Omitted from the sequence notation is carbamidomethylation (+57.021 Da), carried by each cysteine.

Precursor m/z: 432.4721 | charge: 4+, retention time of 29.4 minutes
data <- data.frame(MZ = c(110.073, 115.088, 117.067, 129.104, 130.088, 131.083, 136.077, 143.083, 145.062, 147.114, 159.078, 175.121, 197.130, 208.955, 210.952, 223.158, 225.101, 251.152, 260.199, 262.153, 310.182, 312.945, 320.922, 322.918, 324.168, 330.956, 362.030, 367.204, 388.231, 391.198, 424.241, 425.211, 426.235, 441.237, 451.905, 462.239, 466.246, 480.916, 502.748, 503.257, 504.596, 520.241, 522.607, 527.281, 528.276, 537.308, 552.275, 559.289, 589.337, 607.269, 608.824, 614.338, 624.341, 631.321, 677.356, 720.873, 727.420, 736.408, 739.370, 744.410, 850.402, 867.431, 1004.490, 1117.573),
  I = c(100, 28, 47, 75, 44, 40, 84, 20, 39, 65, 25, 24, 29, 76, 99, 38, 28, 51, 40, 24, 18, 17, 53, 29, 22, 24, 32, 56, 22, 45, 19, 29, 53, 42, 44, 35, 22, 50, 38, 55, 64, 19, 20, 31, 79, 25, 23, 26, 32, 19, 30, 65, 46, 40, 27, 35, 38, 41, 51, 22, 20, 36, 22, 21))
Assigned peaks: 110.073 imm. H; 136.077 imm. Y; 528.276 y15+++; 129.104 y1-H2O; 147.114 y1; 504.596 y14+++; 367.204 y3; 739.370 y7; 251.152 int(LH); 480.916 y13+++; 117.067 a2; 624.341 y6; 130.088 y1-NH3; 451.905 y12+++; 131.083 int(SA-CO); 145.062 b2; 223.158 int(LH-CO); 502.748 y9++; 867.431 y8; 720.873 y13++; 608.824 y11++; 425.211 y8-H2O++; 115.088 int(AA-CO); 225.101 int(SH); 677.356 y12++; 559.289 y10++; 537.308 y5; 159.078 int(SA); 552.275 b11++; 1004.490 y9; 324.168 int(SHV); 1117.573 y10; 143.083 int(AA); 850.402 y8-NH3; 310.182 y2
Proposed peptide: GSAASHVLHQDSGLGYK
How sure: high
Elemental formula: C74H115N23O25 | Calculated monoisotopic mass: 1725.8434 Da | Precursor error: +9.2 ppm | Intensity explained: 58% | Order taken from the database: G1-S2, G13-L14

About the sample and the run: The sample was prepared from Homo sapiens. Fragmentation by HCD.